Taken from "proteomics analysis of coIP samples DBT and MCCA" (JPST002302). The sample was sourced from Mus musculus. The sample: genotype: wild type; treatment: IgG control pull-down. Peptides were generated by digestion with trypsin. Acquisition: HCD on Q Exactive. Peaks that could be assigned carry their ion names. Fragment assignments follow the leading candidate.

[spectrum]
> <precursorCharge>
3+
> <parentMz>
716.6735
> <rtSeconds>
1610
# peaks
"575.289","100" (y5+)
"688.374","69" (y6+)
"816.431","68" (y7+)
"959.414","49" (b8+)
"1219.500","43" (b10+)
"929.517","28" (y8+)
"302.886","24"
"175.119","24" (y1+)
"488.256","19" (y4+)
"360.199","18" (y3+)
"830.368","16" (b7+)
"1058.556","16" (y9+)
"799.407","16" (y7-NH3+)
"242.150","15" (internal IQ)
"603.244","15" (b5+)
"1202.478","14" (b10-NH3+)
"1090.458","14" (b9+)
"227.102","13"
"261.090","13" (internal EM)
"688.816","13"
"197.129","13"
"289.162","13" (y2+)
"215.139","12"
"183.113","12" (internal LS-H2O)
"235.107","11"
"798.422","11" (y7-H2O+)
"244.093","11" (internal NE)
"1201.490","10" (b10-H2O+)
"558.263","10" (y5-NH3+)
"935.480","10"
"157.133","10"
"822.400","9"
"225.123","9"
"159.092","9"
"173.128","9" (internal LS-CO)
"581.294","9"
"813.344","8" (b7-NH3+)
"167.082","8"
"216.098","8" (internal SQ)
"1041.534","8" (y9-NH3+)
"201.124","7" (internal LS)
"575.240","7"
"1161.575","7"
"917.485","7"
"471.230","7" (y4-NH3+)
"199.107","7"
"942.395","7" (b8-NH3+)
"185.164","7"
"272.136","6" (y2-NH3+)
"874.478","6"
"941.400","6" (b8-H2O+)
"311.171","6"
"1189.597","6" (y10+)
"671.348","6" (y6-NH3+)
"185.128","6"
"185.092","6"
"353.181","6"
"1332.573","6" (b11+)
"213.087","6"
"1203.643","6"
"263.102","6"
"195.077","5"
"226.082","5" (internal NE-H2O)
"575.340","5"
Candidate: (+26)-KM(ox)EGDLNEMEIQLSQANR 75%
Observed mass: 2146.999 Da